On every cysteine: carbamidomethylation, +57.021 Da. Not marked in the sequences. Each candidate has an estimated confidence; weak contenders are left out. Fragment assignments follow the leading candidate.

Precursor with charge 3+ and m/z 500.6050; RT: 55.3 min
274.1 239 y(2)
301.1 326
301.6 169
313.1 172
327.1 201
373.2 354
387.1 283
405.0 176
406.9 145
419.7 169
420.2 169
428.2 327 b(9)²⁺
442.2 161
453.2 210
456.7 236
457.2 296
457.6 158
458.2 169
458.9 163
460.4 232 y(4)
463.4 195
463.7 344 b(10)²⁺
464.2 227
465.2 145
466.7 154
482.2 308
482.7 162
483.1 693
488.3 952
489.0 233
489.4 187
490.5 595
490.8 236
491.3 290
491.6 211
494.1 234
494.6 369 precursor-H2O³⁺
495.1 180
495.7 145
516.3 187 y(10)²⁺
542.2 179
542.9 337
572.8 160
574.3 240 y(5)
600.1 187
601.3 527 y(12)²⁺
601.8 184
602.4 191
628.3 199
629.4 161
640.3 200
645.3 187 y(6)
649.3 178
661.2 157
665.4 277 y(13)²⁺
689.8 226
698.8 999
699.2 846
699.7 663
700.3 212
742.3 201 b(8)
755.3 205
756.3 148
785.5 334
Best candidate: GLQAVMAALANGEVR
Conf.: high, 90%
Precursor error: +0.4 ppm
Matched intensity: 18%
Neutral mass: 1498.793 Da

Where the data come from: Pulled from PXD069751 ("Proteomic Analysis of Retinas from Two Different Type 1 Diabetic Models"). The origin of the sample is Mus musculus. The sample: material: retina. The protein sample was treated with trypsin for digestion. These are CID spectra acquired on Orbitrap Eclipse. Fragment masses are of low resolution, good to about 0.5 m/z.